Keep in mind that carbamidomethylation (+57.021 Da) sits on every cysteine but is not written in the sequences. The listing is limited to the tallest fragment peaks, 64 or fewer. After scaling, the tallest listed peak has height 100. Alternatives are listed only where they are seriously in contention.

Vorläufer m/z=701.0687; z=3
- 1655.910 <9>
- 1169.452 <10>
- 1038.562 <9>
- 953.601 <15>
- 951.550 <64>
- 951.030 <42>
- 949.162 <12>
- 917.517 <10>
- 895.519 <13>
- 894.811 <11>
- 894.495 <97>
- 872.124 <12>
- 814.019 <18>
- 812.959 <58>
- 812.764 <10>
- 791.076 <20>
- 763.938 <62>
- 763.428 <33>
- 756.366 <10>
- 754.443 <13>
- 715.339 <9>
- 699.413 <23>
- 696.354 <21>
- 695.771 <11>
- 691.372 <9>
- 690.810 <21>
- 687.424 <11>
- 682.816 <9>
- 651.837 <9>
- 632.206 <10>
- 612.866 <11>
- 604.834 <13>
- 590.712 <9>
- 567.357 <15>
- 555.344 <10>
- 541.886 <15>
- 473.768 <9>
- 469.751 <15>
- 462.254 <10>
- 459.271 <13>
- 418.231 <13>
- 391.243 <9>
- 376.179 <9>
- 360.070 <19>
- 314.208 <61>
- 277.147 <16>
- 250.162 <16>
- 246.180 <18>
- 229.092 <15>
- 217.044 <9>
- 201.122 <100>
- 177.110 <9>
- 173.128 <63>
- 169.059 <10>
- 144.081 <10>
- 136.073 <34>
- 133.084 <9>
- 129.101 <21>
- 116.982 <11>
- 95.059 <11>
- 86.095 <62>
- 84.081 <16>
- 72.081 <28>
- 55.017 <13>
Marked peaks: y2 +VK 246.18, y9 953.60, y11++ +DR 612.87, y14++ +ETA 763.43, y15++ +V 812.96, y16++ +Y 894.50, y17++ +L 951.03, b2 +SL 201.12, b3 +L 314.21, b12++ 651.84, y1-H2O 129.10, y5-H2O 555.34, a2 173.13, immonium V 72.08, immonium K-NH3 84.08, immonium L/I 86.10, immonium Y 136.07
Sequence: SLLYVETADRPGLLVDLVK, 0.90
Modifications: none
Monoisotopic mass: 2100.1831 Da
Mass error: +0.6 ppm
Bonds covered: 8 of 18
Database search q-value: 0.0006
Protein: ACT domain-containing protein ACR (L484_001356, W9SNX2)
Position in protein: 213-231
Observed mass: 2100.184 Da
Order not shown by the fragments: S1-L2, E6-A8, D9-R10, P11-G12, L13-L17, V18-K19

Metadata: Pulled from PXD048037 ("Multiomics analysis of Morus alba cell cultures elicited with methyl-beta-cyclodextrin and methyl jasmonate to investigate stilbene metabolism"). The sample was prepared from Morus alba. Recorded for this sample: material: suspension culture cells; extract: total protein, phenol extraction, tryptic digest. The protein sample was treated with trypsin for digestion. The measurements used 6550 iFunnel Q-TOF LC/MS as the mass spectrometer and CID for fragmentation.